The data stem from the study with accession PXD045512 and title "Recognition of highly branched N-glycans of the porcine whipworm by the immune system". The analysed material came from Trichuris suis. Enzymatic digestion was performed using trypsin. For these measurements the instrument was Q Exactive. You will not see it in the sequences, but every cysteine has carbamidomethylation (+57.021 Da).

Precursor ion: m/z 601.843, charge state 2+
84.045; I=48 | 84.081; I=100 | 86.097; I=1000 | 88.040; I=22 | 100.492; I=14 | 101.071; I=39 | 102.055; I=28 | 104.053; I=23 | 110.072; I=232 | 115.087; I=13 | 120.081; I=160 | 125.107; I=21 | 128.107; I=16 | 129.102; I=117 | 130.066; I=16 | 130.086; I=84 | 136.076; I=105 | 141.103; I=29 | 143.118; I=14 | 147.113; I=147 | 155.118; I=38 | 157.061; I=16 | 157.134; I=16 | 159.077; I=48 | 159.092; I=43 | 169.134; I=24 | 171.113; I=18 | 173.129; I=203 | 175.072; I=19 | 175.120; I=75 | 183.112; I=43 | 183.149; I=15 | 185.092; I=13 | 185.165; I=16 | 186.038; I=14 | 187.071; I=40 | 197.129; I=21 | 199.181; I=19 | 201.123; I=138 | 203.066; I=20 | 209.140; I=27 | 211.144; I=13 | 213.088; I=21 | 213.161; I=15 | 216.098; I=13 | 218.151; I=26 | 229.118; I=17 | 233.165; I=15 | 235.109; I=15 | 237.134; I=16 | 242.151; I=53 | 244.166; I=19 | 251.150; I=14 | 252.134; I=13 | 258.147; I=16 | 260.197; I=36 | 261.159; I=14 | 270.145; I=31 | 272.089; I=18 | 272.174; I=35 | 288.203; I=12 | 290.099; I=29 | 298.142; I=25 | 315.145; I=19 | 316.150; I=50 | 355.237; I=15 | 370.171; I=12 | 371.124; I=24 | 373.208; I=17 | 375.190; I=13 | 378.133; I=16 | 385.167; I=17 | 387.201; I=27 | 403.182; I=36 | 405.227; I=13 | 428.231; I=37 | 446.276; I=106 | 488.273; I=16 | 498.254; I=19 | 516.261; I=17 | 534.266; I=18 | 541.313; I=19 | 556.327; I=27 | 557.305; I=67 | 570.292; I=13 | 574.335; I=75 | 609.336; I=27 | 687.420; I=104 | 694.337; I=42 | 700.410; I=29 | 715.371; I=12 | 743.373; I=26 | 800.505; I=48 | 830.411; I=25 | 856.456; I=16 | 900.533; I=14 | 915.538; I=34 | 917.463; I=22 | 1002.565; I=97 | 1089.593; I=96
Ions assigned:
147.113,y1 +K
260.197,y2 +I
446.276,y3 +W
574.335,y4 +Q
687.420,y5 +L
800.505,y6 +L
915.538,y7 +D
1002.565,y8 +S
1089.593,y9 +S
201.123,b2 +LS
403.182,b4 +SD
516.261,b5 +L
129.102,y1-H2O
130.086,y1-NH3
556.327,y4-H2O
557.305,y4-NH3
183.112,b2-H2O
270.145,b3-H2O
498.254,b5-H2O
173.129,a2
375.190,a4
488.273,a5
157.061,internal SS-H2O
175.072,internal SS
203.066,internal SD
229.118,internal DL
242.151,internal LQ
272.089,internal SSD-H2O
290.099,internal SSD
298.142,internal SDL-H2O
315.145,internal QW
316.150,internal SDL
355.237,internal LLQ
428.231,internal LQW
541.313,internal LLQW
84.045,immonium Q-NH3
84.081,immonium K-NH3
86.097,immonium L/I
88.040,immonium D
101.071,immonium Q
159.092,immonium W
Proposed peptides:
1. LSSDLLQWIK: 99%
Elemental formula: C56H91N13O16 | Intensity explained: 65% | Bonds covered: 9 of 9 | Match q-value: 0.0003